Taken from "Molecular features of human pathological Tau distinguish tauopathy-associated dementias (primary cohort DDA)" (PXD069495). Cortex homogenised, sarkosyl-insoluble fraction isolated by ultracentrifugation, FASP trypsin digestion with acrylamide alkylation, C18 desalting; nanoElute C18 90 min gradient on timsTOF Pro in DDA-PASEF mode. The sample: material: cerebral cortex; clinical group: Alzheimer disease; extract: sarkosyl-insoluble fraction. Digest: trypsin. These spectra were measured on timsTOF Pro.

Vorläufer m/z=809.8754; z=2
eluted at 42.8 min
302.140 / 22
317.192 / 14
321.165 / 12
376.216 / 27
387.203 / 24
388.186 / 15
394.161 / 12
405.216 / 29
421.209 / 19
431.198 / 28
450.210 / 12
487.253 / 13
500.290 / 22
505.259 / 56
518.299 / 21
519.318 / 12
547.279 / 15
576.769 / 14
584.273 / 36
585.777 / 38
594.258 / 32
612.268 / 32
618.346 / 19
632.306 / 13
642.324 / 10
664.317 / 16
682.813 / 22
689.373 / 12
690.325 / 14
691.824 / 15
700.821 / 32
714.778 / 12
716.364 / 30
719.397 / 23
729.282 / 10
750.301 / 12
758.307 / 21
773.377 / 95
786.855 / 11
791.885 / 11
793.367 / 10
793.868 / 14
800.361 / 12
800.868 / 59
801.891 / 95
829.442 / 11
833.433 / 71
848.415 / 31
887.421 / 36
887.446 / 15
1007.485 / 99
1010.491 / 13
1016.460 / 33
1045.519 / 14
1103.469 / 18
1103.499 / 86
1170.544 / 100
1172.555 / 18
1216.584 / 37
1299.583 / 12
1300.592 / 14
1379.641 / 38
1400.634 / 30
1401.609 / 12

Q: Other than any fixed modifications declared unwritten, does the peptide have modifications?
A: Yes, this peptide has propionamide on C6.

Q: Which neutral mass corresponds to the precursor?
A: That works out to 1617.736 Da: (m/z − 1.00728) × 2.

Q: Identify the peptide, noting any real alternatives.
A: FATEYC[+71.0371]NTIEGTAK
Est. probability: 0.99

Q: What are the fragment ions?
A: 376.216 [y4] | 505.259 [y5] | 618.346 [y6] | 719.397 [y7] | 833.433 [y8] | 1007.485 [y9] | 1170.544 [y10] | 585.777 [y10(2+)] | 1299.583 [y11] | 1400.634 [y12] | 700.821 [y12(2+)] | 612.268 [b5] | 1401.609 [b12] | 487.253 [y5-H2O] | 576.769 [y10-H2O(2+)] | 691.824 [y12-H2O(2+)] | 431.198 [b4-H2O] | 594.258 [b5-H2O] | 584.273 [a5] | 800.868 [p-H2O(2+)] | 394.161 [int TEY] | 1300.592 [y11 iso1]

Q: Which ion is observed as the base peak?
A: m/z 1170.544 is labelled y10, which refers to the last 10 residues (YCNTIEGTAK), charge 1+.

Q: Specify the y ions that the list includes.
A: y4, y5, y6, y7, y8, y9, y10, y11 and y12.